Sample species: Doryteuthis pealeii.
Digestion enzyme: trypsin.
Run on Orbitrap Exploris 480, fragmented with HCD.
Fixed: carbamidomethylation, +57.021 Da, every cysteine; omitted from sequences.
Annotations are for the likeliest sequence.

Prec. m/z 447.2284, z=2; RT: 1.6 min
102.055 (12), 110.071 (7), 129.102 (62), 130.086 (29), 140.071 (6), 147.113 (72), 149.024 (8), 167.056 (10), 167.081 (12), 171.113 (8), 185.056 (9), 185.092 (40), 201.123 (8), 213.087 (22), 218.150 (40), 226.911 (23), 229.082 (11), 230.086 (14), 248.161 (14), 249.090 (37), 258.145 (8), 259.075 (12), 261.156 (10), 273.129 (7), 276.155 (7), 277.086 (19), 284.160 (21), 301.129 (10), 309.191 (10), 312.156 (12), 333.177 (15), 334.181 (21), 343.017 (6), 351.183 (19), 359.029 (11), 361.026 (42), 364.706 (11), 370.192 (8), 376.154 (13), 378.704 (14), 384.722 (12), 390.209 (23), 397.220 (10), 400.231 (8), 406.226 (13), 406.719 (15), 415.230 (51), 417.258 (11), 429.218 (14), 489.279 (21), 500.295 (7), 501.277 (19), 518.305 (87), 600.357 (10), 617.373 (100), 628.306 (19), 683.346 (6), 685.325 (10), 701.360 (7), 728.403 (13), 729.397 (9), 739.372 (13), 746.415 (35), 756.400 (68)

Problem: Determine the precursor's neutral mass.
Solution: Applying (m/z − 1.00728) × 2 yields 892.442 Da.

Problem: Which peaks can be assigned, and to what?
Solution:
* 102.055 = immonium E
* 129.102 = y1-H2O
* 130.086 = y1-NH3
* 147.113 = y1
* 213.087 = b2-CH4SO
* 249.090 = a2
* 259.075 = b2-H2O
* 261.156 = y2
* 277.086 = b2
* 309.191 = y5++
* 312.156 = b3-CH4SO
* 364.706 = y6-H2O++
* 376.154 = b3
* 400.231 = y3-NH3
* 415.230 = parent-CH4SO++
* 417.258 = y3
* 500.295 = y4-H2O
* 501.277 = y4-NH3
* 518.305 = y4
* 617.373 = y5
* 683.346 = b6-CH4SO
* 728.403 = y6-H2O
* 746.415 = y6

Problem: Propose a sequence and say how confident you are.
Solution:
  M(ox)EVTRNK (99%)